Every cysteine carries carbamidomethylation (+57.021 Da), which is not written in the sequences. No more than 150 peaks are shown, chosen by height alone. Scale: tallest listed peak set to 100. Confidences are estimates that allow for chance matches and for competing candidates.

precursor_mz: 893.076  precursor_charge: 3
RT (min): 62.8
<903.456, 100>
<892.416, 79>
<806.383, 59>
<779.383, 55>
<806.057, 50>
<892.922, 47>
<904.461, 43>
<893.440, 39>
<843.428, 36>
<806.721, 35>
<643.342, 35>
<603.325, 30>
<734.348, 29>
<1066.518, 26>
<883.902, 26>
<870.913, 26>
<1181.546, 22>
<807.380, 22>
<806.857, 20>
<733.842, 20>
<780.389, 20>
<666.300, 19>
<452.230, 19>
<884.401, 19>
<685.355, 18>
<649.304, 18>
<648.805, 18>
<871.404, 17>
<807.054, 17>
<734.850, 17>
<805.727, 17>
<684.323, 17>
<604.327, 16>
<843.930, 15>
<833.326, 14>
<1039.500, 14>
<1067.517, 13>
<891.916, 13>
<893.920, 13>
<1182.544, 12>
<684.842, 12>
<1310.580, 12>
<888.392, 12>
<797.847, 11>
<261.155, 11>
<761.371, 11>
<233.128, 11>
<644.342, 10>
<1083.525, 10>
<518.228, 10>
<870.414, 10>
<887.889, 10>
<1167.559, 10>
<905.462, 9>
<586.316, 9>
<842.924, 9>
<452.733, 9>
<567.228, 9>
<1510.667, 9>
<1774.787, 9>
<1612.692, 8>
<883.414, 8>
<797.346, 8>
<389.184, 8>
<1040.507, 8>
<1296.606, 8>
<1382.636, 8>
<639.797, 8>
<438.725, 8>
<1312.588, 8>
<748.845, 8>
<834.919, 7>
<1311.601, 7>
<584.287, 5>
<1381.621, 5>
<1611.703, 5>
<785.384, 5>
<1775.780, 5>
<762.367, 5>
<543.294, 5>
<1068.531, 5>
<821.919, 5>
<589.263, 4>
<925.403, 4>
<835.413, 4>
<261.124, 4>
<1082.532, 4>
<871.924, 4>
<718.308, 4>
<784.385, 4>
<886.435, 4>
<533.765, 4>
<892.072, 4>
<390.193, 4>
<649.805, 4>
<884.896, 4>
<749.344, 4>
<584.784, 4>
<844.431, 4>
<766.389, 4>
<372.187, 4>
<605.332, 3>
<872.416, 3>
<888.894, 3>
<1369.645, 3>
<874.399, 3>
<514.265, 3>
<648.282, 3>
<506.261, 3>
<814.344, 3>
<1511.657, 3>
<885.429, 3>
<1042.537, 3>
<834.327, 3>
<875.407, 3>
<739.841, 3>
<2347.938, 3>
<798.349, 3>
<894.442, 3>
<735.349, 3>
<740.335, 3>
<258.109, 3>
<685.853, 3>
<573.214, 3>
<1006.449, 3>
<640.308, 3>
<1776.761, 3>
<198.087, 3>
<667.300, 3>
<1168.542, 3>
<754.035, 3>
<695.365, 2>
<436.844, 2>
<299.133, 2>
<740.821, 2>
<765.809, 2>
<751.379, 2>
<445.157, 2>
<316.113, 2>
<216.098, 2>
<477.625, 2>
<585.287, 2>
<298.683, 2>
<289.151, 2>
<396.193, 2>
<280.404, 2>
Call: EYHHVLPYQEAEDYPYGPVENK
Estimated probability: 0.99
Theoretical neutral mass: 2676.2132 Da; Explained intensity: 45%; Protein: Nucleosome-remodeling factor subunit BPTF (BPTF, Q12830); Order taken from the database: E1-H4, P15-Y16, P18-V19, N21-K22
Annotation: 261.155: y2, 390.193: y3, 586.316: y5, 643.342: y6, 903.456: y8, 452.230: y8²⁺, 1066.518: y9, 533.765: y9²⁺, 1181.546: y10, 1310.580: y11, 1381.621: y12, 1510.667: y13, 567.228: b4, 666.300: b5, 779.383: b6, 438.725: b7²⁺, 1039.500: b8, 1167.559: b9, 584.287: b9²⁺, 1296.606: b10, 648.805: b10²⁺, 684.323: b11²⁺, 748.845: b12²⁺, 1611.703: b13, 1774.787: b14, 887.889: b14²⁺, 372.187: y3-H2O, 886.435: y8-NH3, 648.282: b5-H2O, 761.371: b6-H2O, 639.797: b10-H2O²⁺, 739.841: b12-H2O²⁺, 797.346: b13-H2O²⁺, 797.847: b13-NH3²⁺, 233.128: int. PY-CO, 258.109: int. QE, 261.124: int. PY, 316.113: int. AED, 389.184: int. PYQ, 445.157: int. EAED, 514.265: int. PYGPV, 518.228: int. PYQE, 589.263: int. PYQEA, 718.308: int. PYQEAE, 452.733: y8²⁺ iso1, 584.784: b9²⁺ iso1, 585.287: b9²⁺ iso2, 644.342: y6 iso1, 649.304: b10²⁺ iso1, 649.805: b10²⁺ iso2, 667.300: b5 iso1, 749.344: b12²⁺ iso1, 780.389: b6 iso1, 798.349: b13-NH3²⁺ iso1, 888.392: b14²⁺ iso1, 888.894: b14²⁺ iso2, 904.461: y8 iso1, 905.462: y8 iso2, 1040.507: b8 iso1, 1067.517: y9 iso1, 1182.544: y10 iso1, 1382.636: y12 iso1, 1511.657: y13 iso1, 1775.780: b14 iso1

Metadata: The material is from Homo sapiens. Conditions of this sample: strain: U2OS; treatment: untreated; time: 0 h; extract: His10-SUMO-2 conjugate purification (denaturing). Enzyme used for proteolysis: trypsin. Fragmented using HCD.